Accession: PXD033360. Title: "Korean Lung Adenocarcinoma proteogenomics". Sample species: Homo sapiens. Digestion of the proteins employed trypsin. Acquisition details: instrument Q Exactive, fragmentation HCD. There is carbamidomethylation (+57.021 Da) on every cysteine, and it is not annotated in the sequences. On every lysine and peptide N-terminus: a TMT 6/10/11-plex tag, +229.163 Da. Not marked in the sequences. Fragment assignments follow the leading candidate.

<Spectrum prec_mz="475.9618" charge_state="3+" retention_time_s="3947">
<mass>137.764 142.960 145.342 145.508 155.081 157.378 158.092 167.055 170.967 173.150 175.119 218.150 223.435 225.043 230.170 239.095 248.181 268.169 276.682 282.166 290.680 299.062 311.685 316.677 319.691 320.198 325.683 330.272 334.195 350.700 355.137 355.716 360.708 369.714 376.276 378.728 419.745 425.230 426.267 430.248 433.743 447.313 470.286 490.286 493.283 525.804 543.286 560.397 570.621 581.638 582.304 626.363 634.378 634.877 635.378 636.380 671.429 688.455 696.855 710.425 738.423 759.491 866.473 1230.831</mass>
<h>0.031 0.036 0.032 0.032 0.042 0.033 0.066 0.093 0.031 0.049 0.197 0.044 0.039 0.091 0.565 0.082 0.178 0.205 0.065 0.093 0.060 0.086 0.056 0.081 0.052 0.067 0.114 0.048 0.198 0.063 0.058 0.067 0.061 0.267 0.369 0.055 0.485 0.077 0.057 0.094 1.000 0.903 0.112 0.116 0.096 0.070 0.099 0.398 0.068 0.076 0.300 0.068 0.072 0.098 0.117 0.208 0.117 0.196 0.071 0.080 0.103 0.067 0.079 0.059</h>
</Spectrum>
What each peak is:
- 433.743: b6(2+)
- 447.313: y2
- 230.170: cleaved tag
- 560.397: y3
- 376.276: y1
- 369.714: b5(2+)
- 334.195: b4(2+)
- 688.455: y4
- 671.429: y4-17
- 490.286: b7(2+)
- 325.683: b4-17(2+)
- 470.286: precursor-17(3+)
- 738.423: b5
- 282.166: b3-17(2+)
- 710.425: a5
- 866.473: b6
- 425.230: b6-17(2+)
- 525.804: b8(2+)
- 759.491: y5
- 360.708: b5-18(2+)
- 290.680: b3(2+)
- 426.267: b2-17
Top candidate: RGHSAQIAK
Est. probability: 0.99
Also possible: none in contention
Intensity explained: 57%; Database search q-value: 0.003; Measured neutral mass: 1424.864 Da; Residues whose order the peaks leave open: R1-H3